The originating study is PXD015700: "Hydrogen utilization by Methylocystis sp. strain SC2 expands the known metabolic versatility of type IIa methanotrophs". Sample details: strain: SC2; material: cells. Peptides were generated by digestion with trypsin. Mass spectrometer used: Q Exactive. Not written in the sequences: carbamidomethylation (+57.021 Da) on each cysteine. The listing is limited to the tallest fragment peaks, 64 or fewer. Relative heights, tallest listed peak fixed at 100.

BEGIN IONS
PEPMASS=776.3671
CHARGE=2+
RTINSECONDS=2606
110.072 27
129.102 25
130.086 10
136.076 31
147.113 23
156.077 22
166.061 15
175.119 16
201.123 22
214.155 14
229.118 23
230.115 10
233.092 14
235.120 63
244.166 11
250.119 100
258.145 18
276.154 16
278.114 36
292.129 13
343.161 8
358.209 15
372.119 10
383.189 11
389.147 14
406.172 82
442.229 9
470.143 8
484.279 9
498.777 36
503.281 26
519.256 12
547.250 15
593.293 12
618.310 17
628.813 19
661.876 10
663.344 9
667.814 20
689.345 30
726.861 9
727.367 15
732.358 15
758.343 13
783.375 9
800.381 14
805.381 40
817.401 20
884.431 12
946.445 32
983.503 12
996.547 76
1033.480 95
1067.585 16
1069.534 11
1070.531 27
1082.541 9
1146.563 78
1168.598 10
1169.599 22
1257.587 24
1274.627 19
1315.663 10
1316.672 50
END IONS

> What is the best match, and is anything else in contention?
NYQLSEQADNLEK
How sure: 99%

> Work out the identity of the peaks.
y1-H2O (129.102), y1-NH3 (130.086), imm(Y) (136.076), y1 (147.113), int LS (201.123), a2 (250.119), y2-H2O (258.145), y2 (276.154), b2 (278.114), int YQ (292.129), int DNL (343.161), b3-NH3 (389.147), b3 (406.172), y4 (503.281), b4 (519.256), y5 (618.310), y11-H2O(2+) (628.813), y6 (689.345), y7-NH3 (800.381), y7 (817.401), y8 (946.445), y9 (1033.480), y10 (1146.563), y11-NH3 (1257.587), y11 (1274.627)